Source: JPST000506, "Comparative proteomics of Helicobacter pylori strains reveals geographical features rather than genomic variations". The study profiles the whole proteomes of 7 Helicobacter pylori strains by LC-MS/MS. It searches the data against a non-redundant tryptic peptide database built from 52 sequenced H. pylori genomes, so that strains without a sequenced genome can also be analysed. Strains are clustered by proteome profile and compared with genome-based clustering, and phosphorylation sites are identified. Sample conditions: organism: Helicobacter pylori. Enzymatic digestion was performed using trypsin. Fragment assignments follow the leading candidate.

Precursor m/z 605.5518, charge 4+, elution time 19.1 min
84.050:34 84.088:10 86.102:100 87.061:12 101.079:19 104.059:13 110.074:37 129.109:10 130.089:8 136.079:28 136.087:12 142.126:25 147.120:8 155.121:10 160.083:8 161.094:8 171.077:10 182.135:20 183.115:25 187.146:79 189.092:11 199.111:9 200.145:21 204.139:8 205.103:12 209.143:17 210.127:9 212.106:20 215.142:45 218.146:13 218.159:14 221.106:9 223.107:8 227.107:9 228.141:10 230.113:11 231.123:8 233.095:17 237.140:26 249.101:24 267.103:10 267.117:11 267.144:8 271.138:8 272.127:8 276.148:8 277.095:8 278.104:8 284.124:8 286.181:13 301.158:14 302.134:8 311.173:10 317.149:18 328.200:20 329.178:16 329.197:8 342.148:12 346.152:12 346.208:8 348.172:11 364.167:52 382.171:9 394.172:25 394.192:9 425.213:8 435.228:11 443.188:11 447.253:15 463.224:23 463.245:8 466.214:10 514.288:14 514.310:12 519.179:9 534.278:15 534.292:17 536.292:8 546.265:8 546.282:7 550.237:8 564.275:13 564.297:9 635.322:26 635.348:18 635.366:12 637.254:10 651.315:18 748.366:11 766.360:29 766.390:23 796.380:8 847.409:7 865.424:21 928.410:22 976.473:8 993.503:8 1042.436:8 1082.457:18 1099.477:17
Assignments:
130.089 → y1-NH3
187.146 → a2
215.142 → b2
218.146 → y2
328.200 → y3-H2O
329.178 → y3-NH3
346.208 → y3
447.253 → y4
534.292 → y5
635.348 → y6
748.366 → y7-H2O
766.390 → y7
847.409 → b8-H2O
865.424 → b8
976.473 → y9-NH3
993.503 → y9
Top candidate: ITPEHVTSYNNGIQVMTSTQAK
Estimated confidence: 0.90
Elemental formula: C103H167N29O36S; Calculated monoisotopic mass: 2418.1849 Da; Backbone bonds with an ion: 9 of 21; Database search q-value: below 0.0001; Measured neutral mass: 2418.178 Da; Order taken from the database: I1-T2, P3-S8, Y9-I13, Q14-V15, A21-K22